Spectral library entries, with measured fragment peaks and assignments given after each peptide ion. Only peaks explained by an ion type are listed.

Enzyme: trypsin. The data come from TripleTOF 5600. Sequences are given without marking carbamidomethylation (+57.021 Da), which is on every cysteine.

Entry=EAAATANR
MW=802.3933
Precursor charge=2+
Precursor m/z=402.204
158.092 / 446 y1-NH3;
173.094 / 297 a2;
175.120 / 525 y1;
201.085 / 198 b2;
254.119 / 337 b3-H2O;
272.131 / 258 b3;
325.157 / 208 b4-H2O;
343.173 / 149 b4;
360.202 / 416 y3;
461.247 / 1000 y4;
514.273 / 208 y5-H2O;
515.258 / 69 b6;
532.292 / 366 y5;
585.306 / 129 y6-H2O;
603.324 / 832 y6;
674.361 / 158 y7
Probability correct: 99%